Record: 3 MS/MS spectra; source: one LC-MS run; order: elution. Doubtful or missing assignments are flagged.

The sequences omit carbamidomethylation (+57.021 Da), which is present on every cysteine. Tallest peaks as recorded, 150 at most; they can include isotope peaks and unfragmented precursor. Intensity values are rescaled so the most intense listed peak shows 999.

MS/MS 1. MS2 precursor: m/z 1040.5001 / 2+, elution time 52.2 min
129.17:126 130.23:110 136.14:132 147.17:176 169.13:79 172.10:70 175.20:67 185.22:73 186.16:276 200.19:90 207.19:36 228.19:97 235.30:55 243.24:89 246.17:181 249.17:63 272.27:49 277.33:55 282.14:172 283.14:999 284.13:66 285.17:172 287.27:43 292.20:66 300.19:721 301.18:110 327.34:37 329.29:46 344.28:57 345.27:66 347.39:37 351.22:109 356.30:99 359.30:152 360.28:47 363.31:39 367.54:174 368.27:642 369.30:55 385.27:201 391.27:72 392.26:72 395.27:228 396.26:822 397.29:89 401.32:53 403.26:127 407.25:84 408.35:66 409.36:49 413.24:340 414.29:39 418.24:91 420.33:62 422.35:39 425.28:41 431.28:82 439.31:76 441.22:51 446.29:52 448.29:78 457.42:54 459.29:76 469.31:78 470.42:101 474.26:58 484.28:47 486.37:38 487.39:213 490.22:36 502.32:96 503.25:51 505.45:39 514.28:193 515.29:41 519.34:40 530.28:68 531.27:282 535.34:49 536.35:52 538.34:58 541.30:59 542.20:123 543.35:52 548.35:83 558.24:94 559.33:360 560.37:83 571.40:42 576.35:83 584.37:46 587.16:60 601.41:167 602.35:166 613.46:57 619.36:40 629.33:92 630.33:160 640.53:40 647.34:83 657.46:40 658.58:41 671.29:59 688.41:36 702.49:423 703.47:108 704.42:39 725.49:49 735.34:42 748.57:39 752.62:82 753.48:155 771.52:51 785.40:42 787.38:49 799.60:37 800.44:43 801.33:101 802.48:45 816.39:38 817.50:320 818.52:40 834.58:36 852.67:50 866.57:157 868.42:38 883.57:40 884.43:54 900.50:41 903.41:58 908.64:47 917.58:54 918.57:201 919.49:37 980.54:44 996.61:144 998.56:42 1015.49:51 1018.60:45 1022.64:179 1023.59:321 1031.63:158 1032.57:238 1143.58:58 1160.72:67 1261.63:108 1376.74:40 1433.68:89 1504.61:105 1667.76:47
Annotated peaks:
129.17  y1-H2O
136.14  Y immonium
147.17  y1
169.13  b2-NH3
186.16  b2
228.19  y2-H2O
246.17  y2
272.27  a3
282.14  b3-H2O
283.14  b3-NH3
300.19  b3
359.30  y3
360.28  y3 isotope
385.27  a4
395.27  b4-H2O
396.26  b4-NH3
397.29  b4-NH3 isotope
413.24  b4
414.29  b4 isotope
470.42  y4-NH3
487.39  y4
548.35  a5
558.24  b5-H2O
559.33  b5-NH3
560.37  b5-NH3 isotope
576.35  b5
584.37  y5-NH3
601.41  y5
619.36  a6
629.33  b6-H2O
630.33  b6-NH3
647.34  b6
702.49  y6
703.47  y6 isotope
704.42  b7
800.44  y7-NH3
801.33  b8-H2O
817.50  y7
818.52  y7 isotope
900.50  y8-H2O
903.41  b9-NH3
918.57  y8
919.49  y8 isotope
1031.63  precursor-H2O²⁺
1032.57  y9
1143.58  y10-NH3
1160.72  y10
1261.63  y11
1376.74  y12
1433.68  y13
1667.76  y15
Likeliest peptide: QGNLYAGDTQNTN(+0.98)TNQLVK
Match probability: 65%
Runners-up: QGNLYAGDTQNTNTN(+0.98)QLVK (prob. 35%)
Precursor neutral mass: 2078.986 Da

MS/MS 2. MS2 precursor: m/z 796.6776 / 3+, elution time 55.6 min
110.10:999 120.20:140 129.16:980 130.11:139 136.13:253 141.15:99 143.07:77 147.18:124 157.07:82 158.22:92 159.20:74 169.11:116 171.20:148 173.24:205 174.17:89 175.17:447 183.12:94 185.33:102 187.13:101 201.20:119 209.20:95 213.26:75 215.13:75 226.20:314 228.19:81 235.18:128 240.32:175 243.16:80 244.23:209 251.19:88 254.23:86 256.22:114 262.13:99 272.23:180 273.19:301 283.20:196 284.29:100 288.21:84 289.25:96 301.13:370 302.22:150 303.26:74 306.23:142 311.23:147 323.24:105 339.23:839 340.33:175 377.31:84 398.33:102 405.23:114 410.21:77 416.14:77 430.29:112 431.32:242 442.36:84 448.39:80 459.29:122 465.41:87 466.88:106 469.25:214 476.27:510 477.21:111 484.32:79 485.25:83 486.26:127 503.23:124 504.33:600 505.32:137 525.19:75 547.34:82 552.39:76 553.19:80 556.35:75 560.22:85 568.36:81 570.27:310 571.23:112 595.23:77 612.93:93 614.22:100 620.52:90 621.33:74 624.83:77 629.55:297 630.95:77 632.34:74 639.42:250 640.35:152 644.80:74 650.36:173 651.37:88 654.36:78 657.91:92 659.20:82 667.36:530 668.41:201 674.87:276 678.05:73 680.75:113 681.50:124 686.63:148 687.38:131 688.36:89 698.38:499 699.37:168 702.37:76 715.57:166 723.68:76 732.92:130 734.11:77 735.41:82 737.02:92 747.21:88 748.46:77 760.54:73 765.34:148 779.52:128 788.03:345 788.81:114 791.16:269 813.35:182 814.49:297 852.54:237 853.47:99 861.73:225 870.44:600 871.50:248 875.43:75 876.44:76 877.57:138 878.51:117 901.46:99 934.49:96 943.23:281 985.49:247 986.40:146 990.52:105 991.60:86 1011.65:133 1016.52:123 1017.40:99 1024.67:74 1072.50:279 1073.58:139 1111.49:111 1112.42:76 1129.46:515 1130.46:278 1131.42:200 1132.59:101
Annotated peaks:
110.10  H immonium
120.20  F immonium
136.13  Y immonium
169.11  a2
175.17  y1
226.20  a3
254.23  b3
288.21  y2-H2O
306.23  y2
339.23  a4
469.25  y3
476.27  a5
486.26  b5-H2O
504.33  b5
505.32  b5 isotope
552.39  y4-H2O
556.35  y10-H2O²⁺
570.27  y4
571.23  y4 isotope
629.55  y11²⁺
667.36  b6
668.41  b6 isotope
698.38  y5
699.37  y5 isotope
702.37  b13²⁺
788.03  y14²⁺
813.35  y6
814.49  b7
870.44  y7
871.50  y7 isotope
901.46  b8
943.23  y16²⁺
985.49  y8
986.40  y8 isotope
1011.65  y17²⁺
1016.52  b9
1017.40  b9 isotope
1072.50  y9
1073.58  y9 isotope
1129.46  y10
1130.46  y10 isotope
Likeliest peptide: VD(-18.01)GLHYFSDDKGSDGDQTYMR
Match probability: 75%
Precursor neutral mass: 2387.011 Da

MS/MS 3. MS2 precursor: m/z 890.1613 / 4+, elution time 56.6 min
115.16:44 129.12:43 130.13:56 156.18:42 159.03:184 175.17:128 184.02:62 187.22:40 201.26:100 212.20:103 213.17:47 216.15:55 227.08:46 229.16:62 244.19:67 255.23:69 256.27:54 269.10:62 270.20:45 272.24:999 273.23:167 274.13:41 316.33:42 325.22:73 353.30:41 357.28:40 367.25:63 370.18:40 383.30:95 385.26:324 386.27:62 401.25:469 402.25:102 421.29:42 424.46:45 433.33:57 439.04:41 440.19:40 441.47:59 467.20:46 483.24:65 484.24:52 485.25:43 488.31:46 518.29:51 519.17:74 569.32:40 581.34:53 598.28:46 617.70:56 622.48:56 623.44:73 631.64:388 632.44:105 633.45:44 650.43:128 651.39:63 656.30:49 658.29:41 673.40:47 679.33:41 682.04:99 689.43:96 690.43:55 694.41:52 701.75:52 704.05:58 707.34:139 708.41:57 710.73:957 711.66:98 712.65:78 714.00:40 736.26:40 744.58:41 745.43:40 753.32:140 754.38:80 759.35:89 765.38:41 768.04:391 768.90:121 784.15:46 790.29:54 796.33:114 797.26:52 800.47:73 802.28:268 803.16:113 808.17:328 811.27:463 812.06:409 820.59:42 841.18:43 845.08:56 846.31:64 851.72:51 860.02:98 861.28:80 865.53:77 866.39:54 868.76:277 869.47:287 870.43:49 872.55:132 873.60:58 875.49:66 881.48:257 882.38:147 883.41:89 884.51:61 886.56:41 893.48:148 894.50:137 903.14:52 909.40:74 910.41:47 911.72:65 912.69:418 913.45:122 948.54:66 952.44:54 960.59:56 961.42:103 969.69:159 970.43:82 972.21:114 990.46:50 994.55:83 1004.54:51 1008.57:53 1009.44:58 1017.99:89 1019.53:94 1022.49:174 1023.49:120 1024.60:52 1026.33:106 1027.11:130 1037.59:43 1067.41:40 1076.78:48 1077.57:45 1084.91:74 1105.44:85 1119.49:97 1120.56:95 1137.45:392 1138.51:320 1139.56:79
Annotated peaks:
159.03  W immonium
175.17  y1
201.26  y3²⁺ or a2
229.16  b2
272.24  y2
367.25  b3-H2O
385.26  b3
386.27  b3 isotope
401.25  y3
402.25  y3 isotope
631.64  y11²⁺
650.43  b6
651.39  b6 isotope
682.04  y12²⁺
689.43  b7-H2O
707.34  b7
708.41  b7 isotope
710.73  y13²⁺
768.04  y14²⁺
808.17  y23³⁺
811.27  b15²⁺ or y15²⁺
875.49  b8-H2O
893.48  b8
912.69  y17²⁺
969.69  y18²⁺
970.43  y27³⁺
994.55  a9
1004.54  b9-H2O
1019.53  y9-NH3
1022.49  b9
1023.49  b9 isotope
1026.33  y29³⁺ or y19²⁺
1105.44  y21²⁺
1119.49  b10-H2O
1137.45  b10
1138.51  b10 isotope
Likeliest peptide: EVRPPAGWEDPNGTNNSDSN(+0.98)GTPQAPRPVDEPR
Match probability: 70%
Runners-up: EVRPPAGWEDPNGTNNSDSNGTPQ(+0.98)APRPVDEPR (prob. 10%)
Precursor neutral mass: 3556.616 Da

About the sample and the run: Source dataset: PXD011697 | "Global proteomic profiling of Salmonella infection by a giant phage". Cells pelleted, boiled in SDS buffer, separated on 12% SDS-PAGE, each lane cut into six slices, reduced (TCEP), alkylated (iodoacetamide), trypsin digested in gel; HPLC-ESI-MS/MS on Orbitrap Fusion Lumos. The sample: organism: Salmonella enterica serovar Typhimurium; material: cells; medium: M9CA medium with glucose. Cleaved with trypsin. The instrument used was Orbitrap Fusion Lumos. Expect fragment mass errors of up to 0.5 m/z.